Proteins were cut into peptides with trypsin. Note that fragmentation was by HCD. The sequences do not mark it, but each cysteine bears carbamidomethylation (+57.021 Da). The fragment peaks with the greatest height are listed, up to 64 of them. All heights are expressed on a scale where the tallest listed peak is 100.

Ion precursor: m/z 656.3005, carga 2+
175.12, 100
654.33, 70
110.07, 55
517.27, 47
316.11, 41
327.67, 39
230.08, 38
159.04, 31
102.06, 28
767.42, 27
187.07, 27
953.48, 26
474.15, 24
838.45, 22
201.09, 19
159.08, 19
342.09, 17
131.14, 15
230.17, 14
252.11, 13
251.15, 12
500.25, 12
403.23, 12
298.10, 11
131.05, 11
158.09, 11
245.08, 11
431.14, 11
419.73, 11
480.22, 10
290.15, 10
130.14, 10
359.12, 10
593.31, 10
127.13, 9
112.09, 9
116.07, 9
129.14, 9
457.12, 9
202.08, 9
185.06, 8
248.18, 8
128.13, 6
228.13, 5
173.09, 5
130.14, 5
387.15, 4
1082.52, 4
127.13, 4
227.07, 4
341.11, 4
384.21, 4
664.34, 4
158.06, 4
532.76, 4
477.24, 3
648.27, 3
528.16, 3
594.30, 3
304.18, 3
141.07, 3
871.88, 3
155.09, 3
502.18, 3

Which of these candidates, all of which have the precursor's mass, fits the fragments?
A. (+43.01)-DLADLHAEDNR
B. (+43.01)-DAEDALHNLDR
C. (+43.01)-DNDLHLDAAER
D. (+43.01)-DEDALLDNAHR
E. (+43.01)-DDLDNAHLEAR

Select B ((+43.01)-DAEDALHNLDR).

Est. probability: 0.99
Labelled peaks:
175.12: y1+
290.15: y2+
403.23: y3+
517.27: y4+
654.33: y5+
327.67: y5++
767.42: y6+
384.21: y6++
838.45: y7+
419.73: y7++
953.48: y8+
477.24: y8++
1082.52: y9+
159.04: b1+
230.08: b2+
359.12: b3+
474.15: b4+
158.09: y1-NH3+
500.25: y4-NH3+
532.76: y9-H2O++
341.11: b3-H2O+
131.05: a1+
202.08: a2+
159.08: internal-DA-CO
173.09: internal-AE-CO
187.07: internal-DA
201.09: internal-AE
227.07: internal-ED-H2O
228.13: internal-NL
245.08: internal-ED
251.15: internal-LH
252.11: internal-HN
298.10: internal-AED-H2O
316.11: internal-AED
387.15: internal-AEDA
480.22: internal-HNLD
102.06: imm(E)
110.07: imm(H)
112.09: imm(R-NH3)